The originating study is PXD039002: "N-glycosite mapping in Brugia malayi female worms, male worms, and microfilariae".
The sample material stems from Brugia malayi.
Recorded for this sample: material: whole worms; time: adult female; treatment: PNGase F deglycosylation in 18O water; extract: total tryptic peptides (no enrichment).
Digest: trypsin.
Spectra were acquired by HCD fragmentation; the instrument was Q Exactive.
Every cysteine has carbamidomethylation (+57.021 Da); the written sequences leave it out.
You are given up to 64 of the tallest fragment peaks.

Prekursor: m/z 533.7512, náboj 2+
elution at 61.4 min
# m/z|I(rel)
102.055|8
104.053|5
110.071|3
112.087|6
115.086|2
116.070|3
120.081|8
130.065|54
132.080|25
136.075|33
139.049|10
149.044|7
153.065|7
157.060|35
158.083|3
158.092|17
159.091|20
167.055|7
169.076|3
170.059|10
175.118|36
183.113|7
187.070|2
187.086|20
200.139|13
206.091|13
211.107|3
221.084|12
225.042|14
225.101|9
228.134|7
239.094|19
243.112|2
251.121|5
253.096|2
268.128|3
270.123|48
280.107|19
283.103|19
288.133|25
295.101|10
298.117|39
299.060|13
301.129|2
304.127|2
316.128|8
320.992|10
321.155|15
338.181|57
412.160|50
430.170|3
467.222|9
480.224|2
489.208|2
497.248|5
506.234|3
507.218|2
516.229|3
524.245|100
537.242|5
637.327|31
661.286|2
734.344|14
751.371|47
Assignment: EWNLGEYR
Estimated confidence: very high
Other possibilities: none in contention
Modified residues: none; Elemental formula: C48H67N13O15; Matched intensity: 56%; Organism: Brugia malayi
Fragment annotation: a1 (102.055) | imm R-NH3 (112.087) | imm Y (136.075) | y1-NH3 (158.092) | imm W (159.091) | y1 (175.118) | int GE (187.070) | int NL-CO (200.139) | int NL (228.134) | a2 (288.133) | b2-H2O (298.117) | int WN (301.129) | b2 (316.128) | y2-NH3 (321.155) | y2 (338.181) | b3-H2O (412.160) | b3 (430.170) | y3 (467.222) | y4-H2O (506.234) | y4-NH3 (507.218) | y4 (524.245) | y5 (637.327) | y6-NH3 (734.344) | y6 (751.371)